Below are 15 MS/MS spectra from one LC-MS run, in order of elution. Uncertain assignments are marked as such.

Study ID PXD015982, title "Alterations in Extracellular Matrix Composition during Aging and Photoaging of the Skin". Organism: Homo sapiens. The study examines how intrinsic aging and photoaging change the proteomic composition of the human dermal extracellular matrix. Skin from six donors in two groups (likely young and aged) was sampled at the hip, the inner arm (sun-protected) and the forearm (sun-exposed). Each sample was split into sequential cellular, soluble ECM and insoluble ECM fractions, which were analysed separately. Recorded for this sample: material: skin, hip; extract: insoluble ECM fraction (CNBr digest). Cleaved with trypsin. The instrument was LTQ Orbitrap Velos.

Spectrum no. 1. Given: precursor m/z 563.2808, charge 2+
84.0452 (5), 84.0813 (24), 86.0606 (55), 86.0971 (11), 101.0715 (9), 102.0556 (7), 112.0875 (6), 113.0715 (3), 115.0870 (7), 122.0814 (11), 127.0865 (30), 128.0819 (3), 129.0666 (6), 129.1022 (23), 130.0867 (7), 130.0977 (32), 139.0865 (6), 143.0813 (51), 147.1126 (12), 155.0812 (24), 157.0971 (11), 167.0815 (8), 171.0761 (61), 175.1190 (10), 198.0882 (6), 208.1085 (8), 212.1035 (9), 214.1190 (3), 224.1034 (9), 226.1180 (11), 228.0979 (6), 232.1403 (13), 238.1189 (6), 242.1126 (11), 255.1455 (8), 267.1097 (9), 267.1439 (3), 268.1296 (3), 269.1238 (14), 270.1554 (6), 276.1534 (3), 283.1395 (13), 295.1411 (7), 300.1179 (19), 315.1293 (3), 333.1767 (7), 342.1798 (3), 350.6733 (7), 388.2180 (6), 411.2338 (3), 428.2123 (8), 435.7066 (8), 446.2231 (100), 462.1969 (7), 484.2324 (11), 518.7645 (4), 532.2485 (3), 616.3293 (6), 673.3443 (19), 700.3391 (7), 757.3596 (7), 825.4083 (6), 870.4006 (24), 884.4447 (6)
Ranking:
* GPAGP[+15.9949]NGIP[+15.9949]GEK (prob. 40%)
* GP[+15.9949]AGPNGIP[+15.9949]GEK (prob. 30%)
Marked peaks, assuming the first: 84.05 is imm(E-H2O) | 84.08 is imm(K-NH3) | 86.10 is imm(L/I) | 102.06 is imm(E) | 127.09 is a2 | 129.10 is y1-H2O | 130.09 is y1-NH3 | 147.11 is y1 | 155.08 is b2 | 208.11 is b3-H2O | 226.12 is b3 | 242.11 is internal AGP[+15.9949] | 255.15 is a4 | 276.15 is y2 | 283.14 is b4 | 300.12 is internal P[+15.9949]GE | 333.18 is y3 | 428.21 is y4-H2O | 446.22 is y4 | 616.33 is y6 | 825.41 is y8-H2O

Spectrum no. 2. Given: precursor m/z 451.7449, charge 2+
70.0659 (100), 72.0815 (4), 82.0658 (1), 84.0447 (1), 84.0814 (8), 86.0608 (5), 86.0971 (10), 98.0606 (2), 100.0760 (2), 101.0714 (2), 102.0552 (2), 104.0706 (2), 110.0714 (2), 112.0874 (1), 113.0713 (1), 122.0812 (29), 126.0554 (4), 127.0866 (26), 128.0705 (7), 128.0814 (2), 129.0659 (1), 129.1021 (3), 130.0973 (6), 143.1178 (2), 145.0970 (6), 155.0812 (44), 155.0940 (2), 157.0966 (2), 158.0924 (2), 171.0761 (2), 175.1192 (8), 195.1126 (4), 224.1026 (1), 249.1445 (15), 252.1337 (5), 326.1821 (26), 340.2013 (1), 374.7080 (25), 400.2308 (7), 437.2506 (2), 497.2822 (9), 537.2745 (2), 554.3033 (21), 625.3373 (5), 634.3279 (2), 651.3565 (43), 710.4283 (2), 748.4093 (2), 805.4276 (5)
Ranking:
* PGPPGPPGAR (prob. 99%)
Modified residues: none; Precursor error: -1.9 ppm; Bond coverage: 7 of 9; Order taken from the database: P7-A9
Marked peaks: 70.07 is imm(P) | 101.07 is internal GA-CO | 112.09 is imm(R-NH3) | 127.09 is a2 | 129.07 is internal GA | 155.08 is b2 | 158.09 is y1-NH3 | 175.12 is y1 | 195.11 is internal PP | 249.14 is y5 2+ | 252.13 is b3 | 326.18 is y7 2+ | 374.71 is y8 2+ | 400.23 is y4 | 497.28 is y5 | 537.27 is y6-NH3 | 554.30 is y6 | 634.33 is y7-NH3 | 651.36 is y7 | 748.41 is y8 | 805.43 is y9

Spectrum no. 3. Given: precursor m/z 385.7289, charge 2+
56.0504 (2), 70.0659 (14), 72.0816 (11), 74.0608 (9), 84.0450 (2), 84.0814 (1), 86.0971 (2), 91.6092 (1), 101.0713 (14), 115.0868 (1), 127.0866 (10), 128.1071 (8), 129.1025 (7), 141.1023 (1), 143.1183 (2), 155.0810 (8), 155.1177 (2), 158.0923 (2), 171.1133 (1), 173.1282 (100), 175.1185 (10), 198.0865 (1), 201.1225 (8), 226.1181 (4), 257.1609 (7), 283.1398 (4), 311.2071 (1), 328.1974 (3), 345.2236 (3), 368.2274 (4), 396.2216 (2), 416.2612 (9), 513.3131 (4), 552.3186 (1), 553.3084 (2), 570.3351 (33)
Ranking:
* TVGPAGIR (prob. 99%)
Modified residues: none; Precursor error: -1.8 ppm; Bond coverage: 5 of 7; Protein: Collagen alpha-2(I) chain (COL1A2, P08123); Order taken from the database: T1-V2, G6-I7
Marked peaks: 70.07 is imm(P) | 72.08 is imm(V) | 74.06 is a1 | 86.10 is imm(L/I) | 127.09 is internal GP-CO | 143.12 is internal GI-CO | 155.08 is internal GP | 158.09 is y1-NH3 | 171.11 is internal GI | 173.13 is a2 | 175.12 is y1 | 201.12 is b2 | 226.12 is internal GPA | 257.16 is y5 2+ | 283.14 is internal GPAG | 328.20 is y3-NH3 | 345.22 is y3 | 416.26 is y4 | 513.31 is y5 | 553.31 is y6-NH3 | 570.34 is y6

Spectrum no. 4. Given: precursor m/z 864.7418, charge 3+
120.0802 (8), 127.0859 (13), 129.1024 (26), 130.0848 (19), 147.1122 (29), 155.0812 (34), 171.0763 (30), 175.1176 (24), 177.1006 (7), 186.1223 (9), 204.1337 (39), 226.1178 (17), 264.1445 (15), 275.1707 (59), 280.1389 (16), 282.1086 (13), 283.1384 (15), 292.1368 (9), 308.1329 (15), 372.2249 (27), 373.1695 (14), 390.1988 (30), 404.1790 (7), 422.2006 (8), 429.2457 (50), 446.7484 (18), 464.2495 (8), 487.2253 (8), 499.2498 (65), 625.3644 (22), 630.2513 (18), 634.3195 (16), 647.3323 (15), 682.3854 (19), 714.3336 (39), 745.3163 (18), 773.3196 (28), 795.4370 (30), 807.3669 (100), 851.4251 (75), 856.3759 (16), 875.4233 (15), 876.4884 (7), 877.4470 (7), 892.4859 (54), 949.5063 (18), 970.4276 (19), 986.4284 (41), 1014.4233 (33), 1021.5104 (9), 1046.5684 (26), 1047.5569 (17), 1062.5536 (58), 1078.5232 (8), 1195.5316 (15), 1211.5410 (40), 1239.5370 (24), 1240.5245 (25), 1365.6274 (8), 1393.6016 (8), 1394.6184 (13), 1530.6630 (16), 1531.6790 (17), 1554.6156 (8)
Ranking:
* GDRGENGSP[+15.9949]GAPGAPGHP[+15.9949]GPP[+15.9949]GPVGPAGK (prob. 70%)
Marked peaks: 129.10 is y1-H2O | 130.08 is y1-NH3 | 147.11 is y1 | 186.12 is y2-H2O | 204.13 is y2 | 226.12 is internal GAP | 275.17 is y3 | 283.14 is internal GAPG | 308.13 is internal GHP[+15.9949] | 372.22 is y4 | 429.25 is y5 | 446.75 is y10 2+ | 464.25 is internal PP[+15.9949]GPV | 625.36 is y7 | 682.39 is y8 | 745.32 is a8 | 773.32 is b8 | 795.44 is y9 | 892.49 is y10 | 949.51 is y11 | 986.43 is a11 | 1014.42 is b11 | 1062.55 is y12 | 1211.54 is a14 | 1239.54 is b14 | 1393.60 is b16 | 1530.66 is b17 | 1531.68 is b17 iso1

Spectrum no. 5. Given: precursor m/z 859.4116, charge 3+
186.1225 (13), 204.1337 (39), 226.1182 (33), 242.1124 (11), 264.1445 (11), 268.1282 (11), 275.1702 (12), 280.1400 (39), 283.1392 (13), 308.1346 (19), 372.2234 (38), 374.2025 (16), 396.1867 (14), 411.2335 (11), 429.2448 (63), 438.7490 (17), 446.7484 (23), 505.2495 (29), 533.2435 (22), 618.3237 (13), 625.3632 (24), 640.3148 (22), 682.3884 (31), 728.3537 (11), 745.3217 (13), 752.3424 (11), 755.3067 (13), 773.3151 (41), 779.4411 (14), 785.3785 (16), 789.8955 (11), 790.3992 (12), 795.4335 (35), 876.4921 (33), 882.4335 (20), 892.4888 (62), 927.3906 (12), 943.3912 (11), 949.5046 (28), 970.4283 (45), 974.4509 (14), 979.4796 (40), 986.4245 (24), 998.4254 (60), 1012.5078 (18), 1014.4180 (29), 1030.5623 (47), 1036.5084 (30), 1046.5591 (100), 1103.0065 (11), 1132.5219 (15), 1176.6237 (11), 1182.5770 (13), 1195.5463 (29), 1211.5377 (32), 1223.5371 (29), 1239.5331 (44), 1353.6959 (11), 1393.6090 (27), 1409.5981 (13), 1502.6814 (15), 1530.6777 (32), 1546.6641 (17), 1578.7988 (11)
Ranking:
* GDRGENGSPGAPGAP[+15.9949]GHPGPP[+15.9949]GPVGPAGK (prob. 50%)
* GDRGENGSPGAP[+15.9949]GAPGHPGPP[+15.9949]GPVGPAGK (prob. 15%)
Marked peaks, assuming the first: 186.12 is y2-H2O | 204.13 is y2 | 226.12 is internal PGA | 242.11 is internal GSP | 268.13 is internal GPP[+15.9949] | 275.17 is y3 | 283.14 is internal GAPG | 308.13 is internal P[+15.9949]GH | 372.22 is y4 | 396.19 is internal PGAP[+15.9949]G | 429.24 is y5 | 446.75 is y10 2+ | 533.24 is internal PGAP[+15.9949]GH | 625.36 is y7 | 682.39 is y8 | 745.32 is a8 | 755.31 is b8-H2O | 773.32 is b8 | 789.90 is y18 2+ | 790.40 is y18 2+ iso1 | 795.43 is y9 | 892.49 is y10 | 927.39 is b10 | 949.50 is y11 | 970.43 is a11 | 998.43 is b11 | 1046.56 is y12 | 1103.01 is b25 2+ | 1195.55 is a14 | 1223.54 is b14 | 1353.70 is y15 | 1393.61 is b16 | 1530.68 is b17 | 1578.80 is y18

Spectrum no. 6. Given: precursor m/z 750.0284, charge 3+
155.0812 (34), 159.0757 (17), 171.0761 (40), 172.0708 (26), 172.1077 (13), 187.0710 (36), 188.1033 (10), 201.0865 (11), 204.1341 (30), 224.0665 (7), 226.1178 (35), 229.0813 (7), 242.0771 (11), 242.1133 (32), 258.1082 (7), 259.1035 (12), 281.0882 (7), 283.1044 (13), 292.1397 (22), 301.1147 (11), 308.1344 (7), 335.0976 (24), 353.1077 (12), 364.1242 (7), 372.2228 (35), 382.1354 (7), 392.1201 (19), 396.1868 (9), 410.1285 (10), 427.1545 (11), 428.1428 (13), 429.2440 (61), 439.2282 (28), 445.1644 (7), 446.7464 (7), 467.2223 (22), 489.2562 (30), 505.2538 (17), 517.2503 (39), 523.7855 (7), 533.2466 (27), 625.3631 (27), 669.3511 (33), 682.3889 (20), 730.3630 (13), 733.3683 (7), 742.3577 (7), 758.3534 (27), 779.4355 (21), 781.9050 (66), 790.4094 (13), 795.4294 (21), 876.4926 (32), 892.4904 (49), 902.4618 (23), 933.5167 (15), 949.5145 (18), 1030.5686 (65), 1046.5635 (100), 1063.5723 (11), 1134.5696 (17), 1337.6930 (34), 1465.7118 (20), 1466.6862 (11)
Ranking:
* GENGSP[+15.9949]GAPGAPGHPGPP[+15.9949]GPVGPAGK (prob. 60%)
* GENGSP[+15.9949]GAPGAPGHP[+15.9949]GPPGPVGPAGK (prob. 10%)
Marked peaks, assuming the first: 155.08 is internal PG | 159.08 is a2 | 171.08 is internal P[+15.9949]G | 172.07 is internal NG | 187.07 is b2 | 201.09 is internal SP[+15.9949] | 204.13 is y2 | 226.12 is internal GAP | 242.11 is internal P[+15.9949]GA | 258.11 is internal GSP[+15.9949] | 259.10 is internal NGS | 283.10 is b3-H2O | 292.14 is internal PGH | 301.11 is b3 | 372.22 is y4 | 396.19 is internal P[+15.9949]GAPG | 427.15 is b5-H2O | 428.14 is b5-NH3 | 429.24 is y5 | 445.16 is b5 | 446.75 is y10 2+ | 467.22 is internal P[+15.9949]GAPGA | 517.25 is internal PGAPGH | 523.79 is y12 2+ | 625.36 is y7 | 669.35 is y15 2+ | 682.39 is y8 | 781.91 is y18 2+ | 795.43 is y9 | 892.49 is y10 | 902.46 is y21 2+ | 949.51 is y11 | 1046.56 is y12 | 1337.69 is y15

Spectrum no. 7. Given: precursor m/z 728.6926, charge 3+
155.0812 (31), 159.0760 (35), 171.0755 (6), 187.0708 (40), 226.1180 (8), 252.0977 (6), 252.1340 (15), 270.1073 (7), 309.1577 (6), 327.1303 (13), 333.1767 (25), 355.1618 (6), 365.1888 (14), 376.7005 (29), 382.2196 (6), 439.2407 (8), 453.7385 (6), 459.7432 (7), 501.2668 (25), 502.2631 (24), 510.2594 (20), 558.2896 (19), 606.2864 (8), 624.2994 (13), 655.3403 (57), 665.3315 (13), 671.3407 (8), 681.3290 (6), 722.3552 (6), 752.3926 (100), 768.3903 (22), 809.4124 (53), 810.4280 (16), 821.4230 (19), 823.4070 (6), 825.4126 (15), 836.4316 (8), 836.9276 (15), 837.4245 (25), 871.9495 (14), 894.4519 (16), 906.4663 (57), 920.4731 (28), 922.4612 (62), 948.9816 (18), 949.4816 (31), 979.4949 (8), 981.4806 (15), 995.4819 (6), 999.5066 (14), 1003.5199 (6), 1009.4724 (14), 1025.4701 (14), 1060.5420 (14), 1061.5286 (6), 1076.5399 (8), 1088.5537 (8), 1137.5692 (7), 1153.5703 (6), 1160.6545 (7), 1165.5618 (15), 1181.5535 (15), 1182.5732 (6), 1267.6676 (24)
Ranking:
* GETGPAGRP[+15.9949]GEVGPPGPPGPAGEK (prob. 70%)
Marked peaks: 155.08 is internal GP | 159.08 is a2 | 171.08 is internal P[+15.9949]G | 187.07 is b2 | 226.12 is internal GPA | 252.13 is internal GPP | 270.11 is b3-H2O | 309.16 is internal GPPG | 327.13 is b4-H2O | 333.18 is y3 | 355.16 is internal PAGE | 376.70 is y8 2+ | 382.22 is internal PAGR | 453.74 is y10 2+ | 501.27 is y5 | 502.26 is y11 2+ | 558.29 is y6 | 655.34 is y7 | 752.39 is y8 | 809.41 is y9 | 836.43 is y18 2+ | 871.95 is y19 2+ | 906.47 is y10 | 920.47 is y20 2+ | 948.98 is y21 2+ | 949.48 is y21 2+ iso1 | 999.51 is y22 2+ | 1003.52 is y11 | 1025.47 is b11 | 1060.54 is y12 | 1181.55 is b13

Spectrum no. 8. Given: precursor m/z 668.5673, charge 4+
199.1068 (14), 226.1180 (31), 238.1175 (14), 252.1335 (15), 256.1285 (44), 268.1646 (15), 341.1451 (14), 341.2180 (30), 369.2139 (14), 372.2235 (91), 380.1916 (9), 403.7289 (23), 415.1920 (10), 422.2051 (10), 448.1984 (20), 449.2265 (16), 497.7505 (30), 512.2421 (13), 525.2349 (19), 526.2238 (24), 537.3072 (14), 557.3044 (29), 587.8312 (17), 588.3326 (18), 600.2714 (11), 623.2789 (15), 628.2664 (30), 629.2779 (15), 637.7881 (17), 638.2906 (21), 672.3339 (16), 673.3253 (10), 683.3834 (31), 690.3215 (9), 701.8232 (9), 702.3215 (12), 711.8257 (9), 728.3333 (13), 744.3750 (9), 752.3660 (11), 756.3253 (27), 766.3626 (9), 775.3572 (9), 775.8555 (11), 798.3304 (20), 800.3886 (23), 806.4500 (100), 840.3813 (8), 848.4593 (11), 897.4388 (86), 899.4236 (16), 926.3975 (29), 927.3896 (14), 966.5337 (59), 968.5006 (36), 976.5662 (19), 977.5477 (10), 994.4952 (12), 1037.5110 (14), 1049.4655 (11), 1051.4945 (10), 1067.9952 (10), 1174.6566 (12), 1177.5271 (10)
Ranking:
* GAP[+15.9949]GDRGEP[+15.9949]GPPGPAGFAGPPGADGQPGAK (prob. 30%)
Marked peaks: 226.12 is internal GPA | 252.13 is internal GPP | 341.15 is internal PGAD | 372.22 is y4 | 380.19 is internal PGPAG | 422.21 is internal P[+15.9949]GPPG | 449.23 is y10 2+ | 497.75 is y11 2+ | 526.22 is internal PGADGQ | 557.30 is y6 | 628.27 is internal P[+15.9949]GDRGE | 629.28 is b14-NH3 2+ | 637.79 is b14 2+ | 638.29 is b14 2+ iso1 | 672.33 is y7 | 701.82 is b16 2+ | 702.32 is b16 2+ iso1 | 728.33 is a8 | 756.33 is b8 | 766.36 is b17-H2O 2+ | 775.36 is b17 2+ | 775.86 is b17 2+ iso1 | 800.39 is y9 | 897.44 is y10 | 926.40 is b10 | 994.50 is y11 | 1049.47 is b24-NH3 2+ | 1051.49 is y24 2+ | 1177.53 is b13

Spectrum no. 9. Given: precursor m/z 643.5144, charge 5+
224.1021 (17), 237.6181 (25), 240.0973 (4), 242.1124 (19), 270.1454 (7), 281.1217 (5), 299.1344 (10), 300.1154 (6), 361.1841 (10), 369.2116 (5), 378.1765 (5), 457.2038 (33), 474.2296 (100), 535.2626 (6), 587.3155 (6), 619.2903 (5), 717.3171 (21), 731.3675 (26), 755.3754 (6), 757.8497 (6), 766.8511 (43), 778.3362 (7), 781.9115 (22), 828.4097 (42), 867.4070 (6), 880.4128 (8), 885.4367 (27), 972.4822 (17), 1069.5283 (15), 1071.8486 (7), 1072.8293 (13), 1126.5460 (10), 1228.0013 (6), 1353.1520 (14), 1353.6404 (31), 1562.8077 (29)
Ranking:
* GPSGPP[+15.9949]GPDGNKGEP[+15.9949]GVVGAVGTAGPSGPSGLP[+15.9949]GER (prob. 35%)
Marked peaks: 224.10 is b3-H2O | 237.62 is y4 2+ | 242.11 is b3 | 270.15 is internal P[+15.9949]GV | 281.12 is b4-H2O | 299.13 is b4 | 361.18 is y3 | 369.21 is internal P[+15.9949]GVV | 378.18 is b5-H2O | 457.20 is y4-NH3 | 474.23 is y4 | 535.26 is y11 2+ | 587.32 is y5 | 717.32 is b16 2+ | 731.37 is y7 | 757.85 is b17-H2O 2+ | 766.85 is b17 2+ | 778.34 is b9 | 828.41 is y8 | 880.41 is b20 2+ | 885.44 is y9 | 972.48 is y10 | 1069.53 is y11 | 1071.85 is prec 3+ | 1126.55 is y12 | 1353.15 is y30 2+

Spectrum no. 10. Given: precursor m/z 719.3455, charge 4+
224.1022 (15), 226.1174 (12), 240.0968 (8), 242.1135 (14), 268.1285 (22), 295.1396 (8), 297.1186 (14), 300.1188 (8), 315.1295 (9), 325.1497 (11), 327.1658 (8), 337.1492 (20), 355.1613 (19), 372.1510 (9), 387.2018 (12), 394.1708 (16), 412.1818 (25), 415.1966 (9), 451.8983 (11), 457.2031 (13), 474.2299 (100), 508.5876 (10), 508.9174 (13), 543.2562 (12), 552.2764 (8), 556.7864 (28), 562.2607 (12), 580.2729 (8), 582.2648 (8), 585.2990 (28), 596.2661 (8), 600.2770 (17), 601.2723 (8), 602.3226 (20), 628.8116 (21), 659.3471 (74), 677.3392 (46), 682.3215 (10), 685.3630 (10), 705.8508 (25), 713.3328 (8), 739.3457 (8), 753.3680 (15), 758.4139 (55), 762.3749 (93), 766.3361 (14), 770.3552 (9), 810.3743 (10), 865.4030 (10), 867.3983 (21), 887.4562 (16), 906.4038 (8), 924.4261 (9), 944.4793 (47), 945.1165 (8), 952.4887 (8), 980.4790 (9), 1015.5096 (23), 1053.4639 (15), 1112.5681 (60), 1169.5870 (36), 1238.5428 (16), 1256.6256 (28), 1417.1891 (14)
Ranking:
* GEQGPP[+15.9949]GPP[+15.9949]GFQGLP[+15.9949]GPSGPAGEVGKP[+15.9949]GER (prob. 60%)
Marked peaks: 224.10 is internal GPS-H2O | 226.12 is internal GPA | 242.11 is internal GPS | 268.13 is internal GPP[+15.9949] | 297.12 is b3-H2O | 300.12 is internal P[+15.9949]GE | 315.13 is b3 | 325.15 is internal GPP[+15.9949]G | 355.16 is internal P[+15.9949]GPS | 372.15 is b4 | 412.18 is internal EQGP | 415.20 is internal PP[+15.9949]GF | 451.90 is y14 3+ | 457.20 is y4-NH3 | 474.23 is y4 | 508.59 is y16 3+ | 508.92 is y16 3+ iso1 | 543.26 is internal PP[+15.9949]GFQ | 556.79 is y11 2+ | 585.30 is y12 2+ | 600.28 is internal PP[+15.9949]GFQG | 602.32 is y5 | 628.81 is y13 2+ | 659.35 is y6 | 677.34 is y14 2+ | 705.85 is y15 2+ | 753.37 is y16-H2O 2+ | 758.41 is y7 | 762.37 is y16 2+ | 887.46 is y8 | 944.48 is y9 | 1015.51 is y10 | 1053.46 is b11 | 1112.57 is y11 | 1169.59 is y12 | 1238.54 is b13 | 1256.63 is y13

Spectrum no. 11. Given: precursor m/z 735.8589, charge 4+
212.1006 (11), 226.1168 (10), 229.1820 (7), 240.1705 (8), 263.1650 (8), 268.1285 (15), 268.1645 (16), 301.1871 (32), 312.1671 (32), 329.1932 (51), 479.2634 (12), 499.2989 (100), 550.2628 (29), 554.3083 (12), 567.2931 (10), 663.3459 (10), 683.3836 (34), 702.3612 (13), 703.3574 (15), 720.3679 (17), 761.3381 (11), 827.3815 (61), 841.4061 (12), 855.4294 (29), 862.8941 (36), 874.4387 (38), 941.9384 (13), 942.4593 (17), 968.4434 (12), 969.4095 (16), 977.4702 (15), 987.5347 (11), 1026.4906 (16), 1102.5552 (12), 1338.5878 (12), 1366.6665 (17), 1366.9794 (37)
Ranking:
* GPP[+15.9949]GPQGLPGLAGTAGEP[+15.9949]GRDGNPGSDGLPGR (prob. 35%)
Marked peaks: 226.12 is internal PQ | 268.13 is b3 | 268.16 is internal GLP | 312.17 is y3-NH3 | 329.19 is y3 | 499.30 is y5 | 550.26 is b6 | 702.36 is b8-H2O | 720.37 is b8 | 827.38 is y17 2+ | 855.43 is y9 | 862.89 is y18 2+ | 874.44 is b10 | 941.94 is y20 2+ | 968.44 is y21-H2O 2+ | 977.47 is y21 2+ | 987.53 is b11 | 1026.49 is y11

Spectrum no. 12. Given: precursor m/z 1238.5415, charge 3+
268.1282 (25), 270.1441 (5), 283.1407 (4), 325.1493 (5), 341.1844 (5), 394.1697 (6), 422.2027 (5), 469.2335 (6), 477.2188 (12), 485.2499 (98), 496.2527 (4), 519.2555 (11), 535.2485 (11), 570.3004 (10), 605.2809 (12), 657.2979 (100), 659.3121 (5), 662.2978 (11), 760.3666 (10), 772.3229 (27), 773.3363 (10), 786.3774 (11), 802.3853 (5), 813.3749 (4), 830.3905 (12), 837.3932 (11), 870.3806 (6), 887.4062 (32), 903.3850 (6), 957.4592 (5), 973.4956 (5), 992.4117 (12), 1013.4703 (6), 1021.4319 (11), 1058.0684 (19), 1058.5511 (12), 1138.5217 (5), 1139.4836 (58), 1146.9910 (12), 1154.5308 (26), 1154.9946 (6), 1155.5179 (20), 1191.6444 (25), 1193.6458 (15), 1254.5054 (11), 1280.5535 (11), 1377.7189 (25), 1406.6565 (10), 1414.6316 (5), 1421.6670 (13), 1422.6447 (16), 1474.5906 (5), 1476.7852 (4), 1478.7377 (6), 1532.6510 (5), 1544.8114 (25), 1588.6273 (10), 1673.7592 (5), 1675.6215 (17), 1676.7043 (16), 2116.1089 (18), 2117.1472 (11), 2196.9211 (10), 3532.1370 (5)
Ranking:
* GPQGHQGPAGPP[+15.9949]GPP[+15.9949]GPPGP[+15.9949]PGVSGGGYDFGYDGDFYR (prob. 20%)
* GPQGHQGPAGP[+15.9949]PGPP[+15.9949]GPPGPP[+15.9949]GVSGGGYDFGYDGDFYR (prob. 20%)
Marked peaks, assuming the first: 268.13 is internal GPP[+15.9949] | 283.14 is b3 | 325.15 is internal GPP[+15.9949]G | 341.18 is internal PGVS | 422.20 is internal P[+15.9949]GPPG | 477.22 is b5 | 485.25 is y3 | 519.26 is internal PP[+15.9949]GPPG | 535.25 is internal PP[+15.9949]GPP[+15.9949]G | 605.28 is b6 | 657.30 is y5 | 662.30 is b7 | 772.32 is y6 | 830.39 is b9 | 870.38 is b10-NH3 | 887.41 is b10 | 992.41 is y8 | 1021.43 is y19 2+ | 1139.48 is y9 | 1146.99 is y22 2+ | 1154.53 is b13 | 1254.51 is y10 | 1280.55 is y25 2+ | 1421.67 is b16 | 1474.59 is y12 | 1588.63 is y14

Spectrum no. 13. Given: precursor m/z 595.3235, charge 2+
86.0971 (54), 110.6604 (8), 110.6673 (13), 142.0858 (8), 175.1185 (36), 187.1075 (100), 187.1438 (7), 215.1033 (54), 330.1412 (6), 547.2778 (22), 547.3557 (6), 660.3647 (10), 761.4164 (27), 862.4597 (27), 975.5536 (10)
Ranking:
* DVLTTLSLGDR (prob. 99%)
Modified residues: none; Precursor error: -2.2 ppm; Bond coverage: 6 of 10; Protein: Collagen alpha-2(VI) chain (COL6A2, P12110); Order taken from the database: D1-V2, S7-D10
Marked peaks: 86.10 is imm(L/I) | 175.12 is y1 | 187.11 is a2 | 215.10 is b2 | 330.14 is y3-NH3 | 547.28 is y5 | 660.36 is y6 | 761.42 is y7 | 862.46 is y8 | 975.55 is y9

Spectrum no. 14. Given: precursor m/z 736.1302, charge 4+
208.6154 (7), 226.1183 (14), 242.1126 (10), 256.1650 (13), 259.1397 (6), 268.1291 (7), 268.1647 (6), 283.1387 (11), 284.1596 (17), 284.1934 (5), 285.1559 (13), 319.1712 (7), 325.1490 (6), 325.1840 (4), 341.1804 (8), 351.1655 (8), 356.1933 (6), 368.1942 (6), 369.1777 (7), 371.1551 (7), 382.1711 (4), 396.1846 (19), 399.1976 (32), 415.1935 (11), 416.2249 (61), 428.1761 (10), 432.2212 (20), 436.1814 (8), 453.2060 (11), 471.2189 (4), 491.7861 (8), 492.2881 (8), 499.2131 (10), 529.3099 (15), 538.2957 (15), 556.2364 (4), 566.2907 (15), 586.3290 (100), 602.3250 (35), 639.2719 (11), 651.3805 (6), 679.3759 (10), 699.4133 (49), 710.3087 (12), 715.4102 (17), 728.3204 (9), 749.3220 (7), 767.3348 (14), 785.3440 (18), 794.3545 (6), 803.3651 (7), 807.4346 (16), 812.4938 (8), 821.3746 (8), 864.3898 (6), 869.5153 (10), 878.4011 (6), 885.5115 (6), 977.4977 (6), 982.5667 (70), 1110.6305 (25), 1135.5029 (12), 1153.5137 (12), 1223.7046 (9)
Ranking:
* GPSGEAGTAGPP[+15.9949]GTP[+15.9949]GPQGLLGAP[+15.9949]GILGLPGSR (prob. 65%)
Marked peaks: 208.62 is y4 2+ | 226.12 is internal PQ | 242.11 is b3 | 268.13 is internal GPP[+15.9949] | 268.16 is internal GLP | 283.14 is internal GPQ | 284.16 is internal P[+15.9949]GI | 284.19 is internal GLL | 285.16 is y6-NH3 2+ | 319.17 is y3 | 325.15 is internal GPP[+15.9949]G | 325.18 is internal GLPG | 369.18 is internal PP[+15.9949]GT | 371.16 is internal PSGE | 396.18 is internal P[+15.9949]GPQ | 399.20 is y4-NH3 | 416.22 is y4 | 428.18 is b5 | 453.21 is internal P[+15.9949]GPQG | 471.22 is a6 | 491.79 is y10 2+ | 492.29 is y10 2+ iso1 | 499.21 is b6 | 529.31 is y5 | 556.24 is b7 | 566.29 is internal P[+15.9949]GPQGL | 586.33 is y6 | 639.27 is b8-H2O | 699.41 is y7 | 710.31 is b9-H2O | 728.32 is b9 | 767.33 is b10-H2O | 785.34 is b10 | 812.49 is y8 | 864.39 is b11-H2O | 869.52 is y9 | 982.57 is y10 | 1110.63 is y12 | 1135.50 is b14-H2O | 1153.51 is b14 | 1223.70 is y13

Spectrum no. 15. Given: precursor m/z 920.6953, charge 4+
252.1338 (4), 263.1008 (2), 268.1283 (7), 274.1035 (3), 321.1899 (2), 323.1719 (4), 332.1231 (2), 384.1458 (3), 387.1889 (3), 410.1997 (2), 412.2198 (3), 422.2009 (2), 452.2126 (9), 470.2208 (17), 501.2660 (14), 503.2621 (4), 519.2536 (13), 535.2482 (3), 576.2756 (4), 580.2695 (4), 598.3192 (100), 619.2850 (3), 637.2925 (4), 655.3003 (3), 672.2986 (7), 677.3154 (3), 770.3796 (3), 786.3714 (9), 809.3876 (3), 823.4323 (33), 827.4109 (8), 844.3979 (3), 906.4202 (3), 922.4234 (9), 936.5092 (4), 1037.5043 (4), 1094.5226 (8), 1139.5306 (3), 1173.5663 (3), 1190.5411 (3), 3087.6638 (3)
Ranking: unknown